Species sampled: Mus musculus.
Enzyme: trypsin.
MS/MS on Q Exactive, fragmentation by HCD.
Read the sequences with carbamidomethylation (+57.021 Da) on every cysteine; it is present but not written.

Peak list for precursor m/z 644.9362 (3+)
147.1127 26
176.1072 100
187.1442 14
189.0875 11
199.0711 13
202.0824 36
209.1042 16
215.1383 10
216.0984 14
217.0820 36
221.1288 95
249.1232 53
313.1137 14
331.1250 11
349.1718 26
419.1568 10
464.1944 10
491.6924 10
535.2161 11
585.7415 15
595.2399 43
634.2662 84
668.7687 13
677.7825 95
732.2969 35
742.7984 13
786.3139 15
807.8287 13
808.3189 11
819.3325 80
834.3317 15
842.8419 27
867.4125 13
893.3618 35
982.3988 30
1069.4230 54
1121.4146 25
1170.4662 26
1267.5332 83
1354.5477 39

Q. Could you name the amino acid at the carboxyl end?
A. Residue: lysine (K).

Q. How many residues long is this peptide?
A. 17 residues long.

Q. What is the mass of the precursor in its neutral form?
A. Computed: 1931.787 Da. Method: (m/z − 1.00728) × 3.

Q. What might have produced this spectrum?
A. FTNSESPTSYSHMDSDK
Reliability: confident, 99%
Other contenders: none close

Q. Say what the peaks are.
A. y1 at 147.1127; y3 at 349.1718; y4 at 464.1944; y5 at 595.2399; y6 at 732.2969; y7 at 819.3325; y8 at 982.3988; y9 at 1069.4230; y9(2+) at 535.2161; y10 at 1170.4662; y10(2+) at 585.7415; y11 at 1267.5332; y11(2+) at 634.2662; y12 at 1354.5477; y12(2+) at 677.7825; y15(2+) at 842.8419; y16(2+) at 893.3618; b2 at 249.1232; y12-18(2+) at 668.7687; y15-17(2+) at 834.3317; a2 at 221.1288; int TS at 189.0875; int SE-18 at 199.0711; int NS at 202.0824; int TN at 216.0984; int SE at 217.0820; int NSE-18 at 313.1137; int NSE at 331.1250